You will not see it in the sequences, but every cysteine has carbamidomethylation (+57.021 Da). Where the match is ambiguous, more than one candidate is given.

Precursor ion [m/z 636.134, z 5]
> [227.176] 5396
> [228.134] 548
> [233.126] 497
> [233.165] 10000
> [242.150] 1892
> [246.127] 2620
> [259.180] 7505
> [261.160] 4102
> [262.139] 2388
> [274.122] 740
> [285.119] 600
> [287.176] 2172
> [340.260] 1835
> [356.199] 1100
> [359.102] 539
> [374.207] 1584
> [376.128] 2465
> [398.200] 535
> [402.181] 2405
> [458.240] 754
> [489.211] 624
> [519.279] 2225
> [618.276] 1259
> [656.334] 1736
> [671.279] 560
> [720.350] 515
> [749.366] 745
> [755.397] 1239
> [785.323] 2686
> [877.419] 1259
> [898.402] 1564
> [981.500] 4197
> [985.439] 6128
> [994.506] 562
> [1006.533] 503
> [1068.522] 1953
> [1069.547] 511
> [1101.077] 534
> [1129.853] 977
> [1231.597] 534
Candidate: FLSQCLQVTLATRLGKEYSPEVHSAVDK
Match probability: 90%
Close rivals: n/a
Matched intensity: 55%; Cleavages seen: 11 of 27; From protein: Hemoglobin alpha, subunit D (HBAD, B5FXM1); Residues: 100-127; Precursor neutral mass: 3175.634 Da
Fragment annotation: 262.14 = y2 +DK | 519.28 = y5 +SAV | 656.33 = y6 +H | 755.40 = y7 +V | 981.50 = y9 +PE | 1068.52 = y10 +S | 1231.60 = y11 +Y | 1101.08 = y20^2 | 261.16 = b2 +FL | 749.37 = b6 | 877.42 = b7 +Q | 458.24 = b4-H2O | 618.28 = b5-H2O | 233.17 = a2 | 228.13 = int QV | 242.15 = int LQ | 246.13 = int CL-CO | 274.12 = int CL | 376.13 = int SQC | 402.18 = int QCL | 489.21 = int LSQC

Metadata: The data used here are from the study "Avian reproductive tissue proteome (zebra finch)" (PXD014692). Sample from Taeniopygia guttata. Recorded for this sample: run type: fraction series; extract: RIPA buffer protein extract, SDS-PAGE in-gel tryptic digest. Digestion enzyme: trypsin. The instrument in this experiment was Q Exactive; ions were fragmented by HCD.